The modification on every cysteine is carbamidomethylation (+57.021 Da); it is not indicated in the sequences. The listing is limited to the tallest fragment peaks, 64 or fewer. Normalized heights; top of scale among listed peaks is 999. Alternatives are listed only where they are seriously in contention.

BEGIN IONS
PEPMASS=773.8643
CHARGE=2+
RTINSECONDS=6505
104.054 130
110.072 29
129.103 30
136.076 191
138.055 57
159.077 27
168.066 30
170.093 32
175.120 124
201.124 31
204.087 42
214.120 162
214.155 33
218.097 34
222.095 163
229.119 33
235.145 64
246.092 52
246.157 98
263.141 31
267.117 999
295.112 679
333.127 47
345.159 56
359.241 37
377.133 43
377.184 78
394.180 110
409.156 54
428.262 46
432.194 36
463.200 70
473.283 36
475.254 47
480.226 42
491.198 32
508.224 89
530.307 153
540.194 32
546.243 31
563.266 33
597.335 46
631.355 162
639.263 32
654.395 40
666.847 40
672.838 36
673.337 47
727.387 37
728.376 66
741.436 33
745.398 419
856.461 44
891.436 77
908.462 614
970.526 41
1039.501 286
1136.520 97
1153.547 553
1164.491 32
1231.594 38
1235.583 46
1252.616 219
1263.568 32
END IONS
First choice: MYVNMYNTGNIAR [99%]
Molecular formula: C66H103N19O20S2; Calculated monoisotopic mass: 1545.7068 Da; Share of listed intensity explained: 82%; Organism: Homo sapiens; Observed mass: 1545.714 Da
Identified fragments: 175.120 [y1]; 246.157 [y2]; 359.241 [y3]; 473.283 [y4]; 530.307 [y5]; 631.355 [y6]; 745.398 [y7]; 908.462 [y8]; 1039.501 [y9]; 1153.547 [y10]; 1252.616 [y11]; 295.112 [b2]; 394.180 [b3]; 508.224 [b4]; 639.263 [b5]; 727.387 [y7-18]; 728.376 [y7-17]; 891.436 [y8-17]; 1136.520 [y10-17]; 1235.583 [y11-17]; 491.198 [b4-17]; 267.117 [a2]; 480.226 [a4]; 159.077 [int. TG]; 214.120 [int. VN]; 218.097 [int. NM-28]; 235.145 [int. YV-28]; 246.092 [int. NM]; 263.141 [int. YV]; 345.159 [int. VNM]; 377.184 [int. YVN]; 409.156 [int. NMY]; 104.054 [M immonium]; 136.076 [Y immonium]

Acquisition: In terms of species, the sample is from Homo sapiens. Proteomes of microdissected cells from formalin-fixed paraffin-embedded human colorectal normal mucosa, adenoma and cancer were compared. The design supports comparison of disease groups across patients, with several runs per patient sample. The sample: material: colorectal tissue, microdissected cells (FFPE); clinical group: cancer. Fragmentation | HCD.